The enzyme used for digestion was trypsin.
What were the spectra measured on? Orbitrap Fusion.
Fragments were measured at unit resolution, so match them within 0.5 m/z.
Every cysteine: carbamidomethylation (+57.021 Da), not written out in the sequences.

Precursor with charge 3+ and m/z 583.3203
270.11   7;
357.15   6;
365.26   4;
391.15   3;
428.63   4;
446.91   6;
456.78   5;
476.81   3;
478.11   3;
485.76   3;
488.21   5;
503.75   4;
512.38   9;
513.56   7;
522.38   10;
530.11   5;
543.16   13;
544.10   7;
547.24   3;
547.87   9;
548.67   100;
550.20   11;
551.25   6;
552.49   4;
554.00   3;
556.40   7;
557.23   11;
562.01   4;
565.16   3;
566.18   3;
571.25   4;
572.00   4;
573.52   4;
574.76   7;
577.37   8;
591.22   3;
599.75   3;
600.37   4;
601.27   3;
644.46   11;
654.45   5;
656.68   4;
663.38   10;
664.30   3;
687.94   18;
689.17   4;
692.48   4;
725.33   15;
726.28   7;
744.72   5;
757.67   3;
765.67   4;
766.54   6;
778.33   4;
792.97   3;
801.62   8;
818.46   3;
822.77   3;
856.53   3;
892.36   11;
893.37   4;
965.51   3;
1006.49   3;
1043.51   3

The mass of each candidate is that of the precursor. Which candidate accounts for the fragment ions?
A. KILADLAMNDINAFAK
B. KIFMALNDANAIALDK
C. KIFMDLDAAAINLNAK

A.

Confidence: 0.99
Assignments: 725.33: b7, 543.16: b10(2+), 892.36: y8, 550.20: y5, 663.38: y6, 547.87: y10(2+), 512.38: y9(2+), 801.62: b15(2+) or y15-H2O(2+), 726.28: b7 iso1, 654.45: b6, 365.26: y3, 778.33: y7, 893.37: y8 iso1, 428.63: b8(2+), 664.30: y6 iso1, 856.53: b8, 485.76: b9(2+), 599.75: b11(2+)